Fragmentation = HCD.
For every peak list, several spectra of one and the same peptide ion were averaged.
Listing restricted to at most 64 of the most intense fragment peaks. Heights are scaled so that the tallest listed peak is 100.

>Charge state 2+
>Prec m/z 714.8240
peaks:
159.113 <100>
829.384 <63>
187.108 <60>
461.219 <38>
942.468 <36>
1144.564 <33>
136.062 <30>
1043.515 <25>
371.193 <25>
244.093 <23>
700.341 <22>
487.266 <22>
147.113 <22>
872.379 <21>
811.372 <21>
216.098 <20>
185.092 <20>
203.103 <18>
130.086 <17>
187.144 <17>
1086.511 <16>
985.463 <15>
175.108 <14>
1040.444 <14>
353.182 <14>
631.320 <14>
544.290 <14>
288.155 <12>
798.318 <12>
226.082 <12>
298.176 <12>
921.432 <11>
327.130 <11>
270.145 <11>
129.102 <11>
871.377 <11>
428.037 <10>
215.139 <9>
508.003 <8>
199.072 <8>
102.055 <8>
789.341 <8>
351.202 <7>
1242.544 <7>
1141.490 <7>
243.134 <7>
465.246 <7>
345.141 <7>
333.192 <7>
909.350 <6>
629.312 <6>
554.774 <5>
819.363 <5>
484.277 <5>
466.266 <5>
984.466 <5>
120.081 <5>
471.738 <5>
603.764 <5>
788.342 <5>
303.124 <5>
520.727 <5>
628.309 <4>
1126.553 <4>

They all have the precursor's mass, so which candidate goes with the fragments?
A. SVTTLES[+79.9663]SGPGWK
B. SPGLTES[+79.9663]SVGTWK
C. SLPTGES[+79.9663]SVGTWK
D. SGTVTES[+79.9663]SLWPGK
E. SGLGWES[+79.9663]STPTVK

Candidate A: SVTTLES[+79.9663]SGPGWK.

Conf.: 0.90
Other possibilities: SVTTLESS[+79.9663]GPGWK (0.10)
Annotated peaks, taking the likeliest candidate:
- 102.055: E immonium
- 129.102: y1-H2O
- 130.086: y1-NH3
- 147.113: y1
- 159.113: a2
- 175.108: int TT-CO
- 185.092: int TT-H2O
- 187.108: b2
- 187.144: int TL-CO
- 203.103: int TT
- 215.139: int TL
- 243.134: int LE
- 270.145: b3-H2O
- 288.155: b3
- 333.192: y2
- 371.193: b4-H2O
- 471.738: y9-H3PO4++
- 484.277: b5-H2O
- 487.266: y4
- 520.727: y9++
- 544.290: y5
- 829.384: y8-H3PO4
- 909.350: y8-H2O
- 942.468: y9-H3PO4
- 1040.444: y9
- 1043.515: y10-H3PO4
- 1141.490: y10
- 1144.564: y11-H3PO4
- 1242.544: y11